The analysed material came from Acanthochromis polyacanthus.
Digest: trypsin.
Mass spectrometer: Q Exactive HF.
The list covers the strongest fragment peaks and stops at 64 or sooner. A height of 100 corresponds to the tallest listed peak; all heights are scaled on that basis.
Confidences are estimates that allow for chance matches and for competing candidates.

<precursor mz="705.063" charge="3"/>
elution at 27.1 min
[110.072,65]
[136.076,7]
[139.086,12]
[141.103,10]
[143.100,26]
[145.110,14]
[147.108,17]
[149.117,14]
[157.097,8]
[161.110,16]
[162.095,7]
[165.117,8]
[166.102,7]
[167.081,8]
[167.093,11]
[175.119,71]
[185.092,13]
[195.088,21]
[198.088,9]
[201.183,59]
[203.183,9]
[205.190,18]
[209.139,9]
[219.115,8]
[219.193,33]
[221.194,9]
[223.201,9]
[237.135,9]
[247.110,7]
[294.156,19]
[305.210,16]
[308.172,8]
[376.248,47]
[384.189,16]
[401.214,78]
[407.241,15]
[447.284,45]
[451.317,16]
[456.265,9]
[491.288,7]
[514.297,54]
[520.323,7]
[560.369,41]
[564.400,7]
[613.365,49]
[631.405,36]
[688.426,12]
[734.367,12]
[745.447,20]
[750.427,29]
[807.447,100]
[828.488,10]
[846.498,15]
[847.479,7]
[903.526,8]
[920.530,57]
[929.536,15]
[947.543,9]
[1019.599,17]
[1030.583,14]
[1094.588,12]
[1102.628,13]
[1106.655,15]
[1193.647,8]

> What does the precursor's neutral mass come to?
2112.167 Da, obtained as 3 × (m/z − 1.00728).

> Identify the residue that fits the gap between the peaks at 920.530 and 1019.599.
A residue mass of 99.068, that of valine (V), matches the observed gap of 99.069.

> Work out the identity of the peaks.
175.119 [y1 +R], 401.214 [y3 +PE], 514.297 [y4 +L], 613.365 [y5 +V], 750.427 [y6 +H], 807.447 [y7 +G], 920.530 [y8 +I], 1019.599 [y9 +V], 376.248 [b1 +[iTRAQ8plex]-A], 447.284 [b2 +A], 560.369 [b3 +L], 631.405 [b4 +A], 688.426 [b5 +G], 745.447 [b6 +G], 846.498 [b7 +T], 947.543 [b8 +T], 1094.588 [b9 +M[Oxidation]], 1193.647 [b10 +V], 384.189 [y3-NH3], 1102.628 [y10-CH4SO], 828.488 [b7-H2O], 929.536 [b8-H2O], 1030.583 [b9-CH4SO], 167.093 [internal GH-CO], 195.088 [internal GH], 209.139 [internal HV-CO], 219.115 [internal M[Oxidation]V-CO], 237.135 [internal HV], 247.110 [internal M[Oxidation]V], 294.156 [internal GHV], 308.172 [internal IGH], 407.241 [internal VIGH], 110.072 [immonium H], 305.210 [tag ion]

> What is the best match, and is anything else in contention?
[iTRAQ8plex]-AALAGGTTM[Oxidation]VIGHVLPER, probability 99%